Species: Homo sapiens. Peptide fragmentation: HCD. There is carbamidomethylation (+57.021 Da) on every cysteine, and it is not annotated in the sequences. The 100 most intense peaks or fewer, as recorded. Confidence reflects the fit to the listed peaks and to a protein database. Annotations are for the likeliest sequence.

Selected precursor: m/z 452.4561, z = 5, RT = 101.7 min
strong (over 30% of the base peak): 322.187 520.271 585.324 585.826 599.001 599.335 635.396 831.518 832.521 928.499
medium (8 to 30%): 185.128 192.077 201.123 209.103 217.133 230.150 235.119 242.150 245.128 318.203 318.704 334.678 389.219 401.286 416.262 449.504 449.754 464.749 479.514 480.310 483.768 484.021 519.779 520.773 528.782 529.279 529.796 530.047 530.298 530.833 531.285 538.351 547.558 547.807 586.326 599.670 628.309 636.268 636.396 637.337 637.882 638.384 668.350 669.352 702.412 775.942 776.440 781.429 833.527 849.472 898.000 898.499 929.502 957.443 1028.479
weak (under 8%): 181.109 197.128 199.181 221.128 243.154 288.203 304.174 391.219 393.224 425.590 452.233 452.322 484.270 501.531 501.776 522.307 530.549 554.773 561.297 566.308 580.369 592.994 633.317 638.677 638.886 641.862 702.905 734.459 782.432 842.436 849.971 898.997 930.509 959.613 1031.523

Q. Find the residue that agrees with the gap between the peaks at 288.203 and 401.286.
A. Observed 113.083, residue mass 113.084, matched to leucine or isoleucine (L/I).

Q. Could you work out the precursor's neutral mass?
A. The neutral mass is 2257.244 Da, from (m/z − 1.00728) × 5.

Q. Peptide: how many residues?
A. 20 residues in total.

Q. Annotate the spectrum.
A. {"288.203": "y2 +RL", "401.286": "y3 +L", "538.351": "y4 +H", "635.396": "y5 +P", "318.203": "y5^2", "734.459": "y6 +V", "831.518": "y7 +P", "416.262": "y7^2", "959.613": "y8 +K", "480.310": "y8^2", "530.833": "y9^2 +T", "580.369": "y10^2 +V", "637.882": "y11^2 +D", "425.590": "y11^3", "702.412": "y12^2 +Q(deam)", "775.942": "y13^2 +F", "849.472": "y14^2 +F", "898.000": "y15^2 +P", "599.001": "y15^3", "322.187": "int. LAH", "393.224": "int. ALAH", "636.268": "int. PFFQ(deam)D", "318.704": "y5^2 M+1", "599.335": "y15^3 M+1", "599.670": "y15^3 M+2", "636.396": "y5 M+1", "638.384": "y11^2 M+1", "638.886": "y11^2 M+2", "776.440": "y13^2 M+1", "832.521": "y7 M+1", "833.527": "y7 M+2", "849.971": "y14^2 M+1", "898.499": "y15^2 M+1", "898.997": "y15^2 M+2"}

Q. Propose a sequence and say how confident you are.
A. AALAHPFFQ(deam)DVTKPVPHLRL, 98%

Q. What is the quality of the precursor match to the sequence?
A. The m/z should be 452.4547 in theory, so the error is +3.1 ppm.

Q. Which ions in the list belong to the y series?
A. y2, y3, y4, y5, y6, y7, y8, y9, y10, y11, y12, y13, y14 and y15.

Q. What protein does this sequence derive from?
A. Cyclin-dependent kinase 2 (CDK2, P24941), residues 279 to 298.